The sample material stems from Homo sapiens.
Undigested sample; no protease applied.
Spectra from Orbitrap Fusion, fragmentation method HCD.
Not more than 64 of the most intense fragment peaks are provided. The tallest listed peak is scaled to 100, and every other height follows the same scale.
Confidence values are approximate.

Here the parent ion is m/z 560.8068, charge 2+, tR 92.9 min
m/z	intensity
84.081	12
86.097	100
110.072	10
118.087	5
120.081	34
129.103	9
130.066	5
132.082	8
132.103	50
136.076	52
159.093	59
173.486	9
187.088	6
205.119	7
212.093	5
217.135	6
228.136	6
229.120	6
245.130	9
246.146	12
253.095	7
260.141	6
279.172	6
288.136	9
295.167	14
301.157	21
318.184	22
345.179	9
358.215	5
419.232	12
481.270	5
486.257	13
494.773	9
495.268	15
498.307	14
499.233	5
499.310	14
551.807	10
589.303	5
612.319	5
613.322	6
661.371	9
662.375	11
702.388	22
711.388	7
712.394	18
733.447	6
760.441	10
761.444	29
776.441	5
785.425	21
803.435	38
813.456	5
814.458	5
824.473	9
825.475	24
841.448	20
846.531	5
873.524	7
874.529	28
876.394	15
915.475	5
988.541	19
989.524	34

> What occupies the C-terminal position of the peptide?
That is leucine or isoleucine (L/I).

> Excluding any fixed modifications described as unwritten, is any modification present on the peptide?
No, none.

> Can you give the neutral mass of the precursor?
Take the m/z, subtract 1.00728, multiply what remains by 2, and you get 1119.599 Da.

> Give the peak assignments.
84.081 [Imm-K-NH3]; 86.097 [Imm-L/I]; 120.081 [Imm-F]; 132.103 [y1]; 159.093 [Imm-W]; 217.135 [int. PF-CO]; 245.130 [int. PF]; 260.141 [int. TW-CO]; 288.136 [int. TW]; 318.184 [y2]; 345.179 [b3]; 358.215 [int. PFL]; 419.232 [y3]; 486.257 [b8-H2O 2+]; 551.807 [precursor-H2O 2+]; 589.303 [b5]; 661.371 [y5-H2O]; 702.388 [b6]; 776.441 [y6]; 785.425 [b7-H2O]; 803.435 [b7]; 989.524 [b8]

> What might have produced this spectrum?
KSEPFLTWL [0.99]
Probably co-isolated: FVHDLVLYL (2+, m/z 559.82): 295.167 [y2]; 499.233 [b4]; 612.319 [b5]; 711.388 [b6]; 824.473 [b7]